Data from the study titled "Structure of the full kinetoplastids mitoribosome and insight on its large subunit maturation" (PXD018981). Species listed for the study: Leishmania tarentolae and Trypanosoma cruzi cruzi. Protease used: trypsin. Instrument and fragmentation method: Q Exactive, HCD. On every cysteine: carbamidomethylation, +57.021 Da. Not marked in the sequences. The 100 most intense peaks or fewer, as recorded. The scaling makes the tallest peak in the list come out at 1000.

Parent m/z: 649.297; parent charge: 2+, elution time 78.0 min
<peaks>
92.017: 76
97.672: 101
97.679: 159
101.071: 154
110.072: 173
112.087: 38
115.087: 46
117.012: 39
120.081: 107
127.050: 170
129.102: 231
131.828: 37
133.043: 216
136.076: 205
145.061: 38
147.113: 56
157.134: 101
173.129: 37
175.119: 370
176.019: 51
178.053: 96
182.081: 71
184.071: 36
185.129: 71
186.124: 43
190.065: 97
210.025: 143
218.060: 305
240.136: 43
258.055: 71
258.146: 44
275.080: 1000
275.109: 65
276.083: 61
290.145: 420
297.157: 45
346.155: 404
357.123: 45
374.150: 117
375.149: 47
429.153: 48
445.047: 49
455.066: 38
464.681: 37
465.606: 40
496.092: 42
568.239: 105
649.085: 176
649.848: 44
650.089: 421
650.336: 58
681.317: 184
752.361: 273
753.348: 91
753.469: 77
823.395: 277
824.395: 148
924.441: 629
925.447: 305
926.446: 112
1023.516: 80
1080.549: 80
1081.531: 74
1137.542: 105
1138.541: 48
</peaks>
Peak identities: 112.087: imm(R-NH3), 133.043: a1, 136.076: imm(Y), 157.134: AL-CO internal, 175.119: y1, 185.129: AL internal, 190.065: a2, 218.060: b2, 240.136: GVT-H2O internal, 258.146: GVT internal, 275.080: b3, 276.083: b3 iso1, 290.145: y2, 346.155: a4, 374.150: b4, 375.149: b4 iso1, 568.239: y4, 681.317: y5, 752.361: y6, 823.395: y7, 824.395: y7 iso1, 924.441: y8, 925.447: y8 iso1, 926.446: y8 iso2, 1023.516: y9, 1080.549: y10, 1137.542: y11, 1138.541: y11 iso1
Candidates:
- CGGVTAALYDDR: 0.99
Modified residues: only the fixed ones; Formula: C53H84N16O20S; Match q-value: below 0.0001; From protein: carbonic anhydrase (LtaPh_0605600, A0A640K967); Precursor neutral mass: 1296.579 Da